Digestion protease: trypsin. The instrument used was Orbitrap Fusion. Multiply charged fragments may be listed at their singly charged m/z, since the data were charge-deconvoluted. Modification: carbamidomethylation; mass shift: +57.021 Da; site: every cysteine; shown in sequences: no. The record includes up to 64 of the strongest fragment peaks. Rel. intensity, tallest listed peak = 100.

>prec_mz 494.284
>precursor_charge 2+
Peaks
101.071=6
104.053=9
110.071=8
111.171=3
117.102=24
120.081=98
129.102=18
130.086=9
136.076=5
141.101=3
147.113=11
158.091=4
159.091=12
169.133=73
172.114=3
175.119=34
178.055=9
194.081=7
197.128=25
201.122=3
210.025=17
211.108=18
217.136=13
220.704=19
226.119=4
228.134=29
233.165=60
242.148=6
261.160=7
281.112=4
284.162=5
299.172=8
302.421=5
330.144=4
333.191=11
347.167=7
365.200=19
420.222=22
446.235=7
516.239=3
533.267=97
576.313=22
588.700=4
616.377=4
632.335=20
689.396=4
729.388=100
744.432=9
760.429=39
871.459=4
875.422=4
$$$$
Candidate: VQAIGVSWK
Confidence: 99%
PTMs: none | Monoisotopic mass: 986.5549 Da | Explained intensity: 23%
Peak labels:
101.071	imm(Q)
129.102	y1-H2O
130.086	y1-NH3
147.113	y1
159.091	imm(W)
211.108	b2-NH3
228.134	b2
242.148	AIG internal
299.172	b3
333.191	y2
420.222	y3
576.313	y5
689.396	y6
760.429	y7
871.459	y8-NH3